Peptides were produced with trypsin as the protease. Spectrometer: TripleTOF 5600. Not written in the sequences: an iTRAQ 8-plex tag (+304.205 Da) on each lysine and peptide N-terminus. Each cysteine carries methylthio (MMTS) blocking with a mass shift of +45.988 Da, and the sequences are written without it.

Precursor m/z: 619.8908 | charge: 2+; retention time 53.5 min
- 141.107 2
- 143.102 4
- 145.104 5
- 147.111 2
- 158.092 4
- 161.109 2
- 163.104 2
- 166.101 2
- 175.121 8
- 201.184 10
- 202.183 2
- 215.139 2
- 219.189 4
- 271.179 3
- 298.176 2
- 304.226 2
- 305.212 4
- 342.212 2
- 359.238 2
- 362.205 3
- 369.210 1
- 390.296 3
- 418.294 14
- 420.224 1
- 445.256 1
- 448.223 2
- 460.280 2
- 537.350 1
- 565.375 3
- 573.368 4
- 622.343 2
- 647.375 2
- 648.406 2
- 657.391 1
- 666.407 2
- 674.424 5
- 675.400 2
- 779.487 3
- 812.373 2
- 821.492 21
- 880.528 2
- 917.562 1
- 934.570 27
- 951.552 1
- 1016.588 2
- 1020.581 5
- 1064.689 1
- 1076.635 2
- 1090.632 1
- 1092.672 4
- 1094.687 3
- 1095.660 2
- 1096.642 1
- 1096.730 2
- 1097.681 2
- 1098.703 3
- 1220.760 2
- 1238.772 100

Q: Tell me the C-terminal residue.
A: Residue: arginine (R).

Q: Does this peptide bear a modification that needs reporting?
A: None.

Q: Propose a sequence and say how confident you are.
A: LFTLTALR (prob. 99%)

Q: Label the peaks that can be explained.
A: 1238.772 precursor, 821.492 y7, 418.294 b1, 175.121 y1, 674.424 y6, 158.092 y1-NH3, 573.368 y5, 305.212 cleaved tag, 271.179 y2-NH3, 390.296 a1, 565.375 b2, 779.487 b4, 362.205 FTL internal, 342.212 y3-NH3, 666.407 b3, 460.280 y4, 359.238 y3, 648.406 b3-H2O, 880.528 b5, 657.391 y6-NH3

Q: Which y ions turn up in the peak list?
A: y1, y3, y4, y5, y6 and y7.

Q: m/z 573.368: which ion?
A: That peak, m/z 573.368, is y5: the last 5 residues (LTALR), charge 1+.